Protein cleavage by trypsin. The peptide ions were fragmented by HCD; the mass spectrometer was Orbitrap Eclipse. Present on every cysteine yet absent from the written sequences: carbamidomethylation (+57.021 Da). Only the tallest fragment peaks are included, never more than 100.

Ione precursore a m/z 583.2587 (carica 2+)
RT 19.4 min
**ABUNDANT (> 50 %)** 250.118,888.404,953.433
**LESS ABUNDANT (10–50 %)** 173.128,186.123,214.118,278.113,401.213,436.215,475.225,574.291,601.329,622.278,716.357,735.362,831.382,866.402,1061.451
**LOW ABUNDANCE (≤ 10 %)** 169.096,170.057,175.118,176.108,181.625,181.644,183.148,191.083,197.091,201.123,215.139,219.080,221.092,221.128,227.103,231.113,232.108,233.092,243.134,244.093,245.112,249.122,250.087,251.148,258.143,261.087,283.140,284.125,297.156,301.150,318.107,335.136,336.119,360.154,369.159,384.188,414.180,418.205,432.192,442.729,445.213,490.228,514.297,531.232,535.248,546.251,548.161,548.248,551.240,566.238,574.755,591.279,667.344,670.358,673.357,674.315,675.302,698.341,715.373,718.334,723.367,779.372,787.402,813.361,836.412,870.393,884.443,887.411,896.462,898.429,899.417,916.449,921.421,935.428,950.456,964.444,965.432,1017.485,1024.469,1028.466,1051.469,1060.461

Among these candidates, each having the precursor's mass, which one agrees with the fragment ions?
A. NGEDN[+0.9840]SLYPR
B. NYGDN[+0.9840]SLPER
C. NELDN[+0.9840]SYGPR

NYGDN[+0.9840]SLPER, labeled B.

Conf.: confident
Labelled peaks:
ion	m/z
y(1)+	175.12
a(2)+	250.12
b(2)-NH3+	261.09
b(2)+	278.11
b(3)-NH3+	318.11
b(3)+	335.14
int YGD	336.12
y(3)-NH3+	384.19
y(3)+	401.21
y(4)+	514.30
b(5)-NH3+	548.16
y(5)+	601.33
y(6)-H2O+	698.34
y(6)+	716.36
y(7)+	831.38
y(8)-H2O+	870.39
y(8)+	888.40
y(9)+	1051.47